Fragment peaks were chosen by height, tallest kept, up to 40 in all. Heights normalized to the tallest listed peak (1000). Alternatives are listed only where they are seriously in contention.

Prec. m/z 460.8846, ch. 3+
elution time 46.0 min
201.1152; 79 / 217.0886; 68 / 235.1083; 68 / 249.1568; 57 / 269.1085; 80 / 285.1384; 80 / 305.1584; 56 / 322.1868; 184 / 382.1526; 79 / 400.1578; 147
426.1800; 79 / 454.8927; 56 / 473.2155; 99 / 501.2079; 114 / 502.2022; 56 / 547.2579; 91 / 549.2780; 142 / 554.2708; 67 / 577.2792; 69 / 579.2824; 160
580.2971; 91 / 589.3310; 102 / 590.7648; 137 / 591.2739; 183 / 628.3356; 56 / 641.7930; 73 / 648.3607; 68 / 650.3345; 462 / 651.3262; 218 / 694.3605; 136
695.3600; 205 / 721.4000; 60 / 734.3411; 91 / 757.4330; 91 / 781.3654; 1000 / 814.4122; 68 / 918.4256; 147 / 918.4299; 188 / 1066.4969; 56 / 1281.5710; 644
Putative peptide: VTDFHMAQEFR
Match confidence: 0.99
PTMs: none; Formula: C61H89N17O18S; Intensity explained: 43%; Precursor neutral mass: 1379.632 Da
Ion assignments: 322.19 (y2 +FR); 579.28 (y4 +QE); 781.37 (y6 +MA); 918.43 (y7 +H); 590.76 (y9²⁺ +DF); 1281.57 (y10 +T); 305.16 (y2-NH3); 269.11 (HM internal); 501.21 (TDFH internal)

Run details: The specimen is from Oncorhynchus mykiss. The sample: material: posterior intestinal mucosa; treatment: Yersinia ruckeri biotype 2 (A7959-11) bath exposure; time: 3 days post exposure; extract: FASP tryptic digest. Peptides were produced with trypsin as the protease. Source instrument: TripleTOF 5600.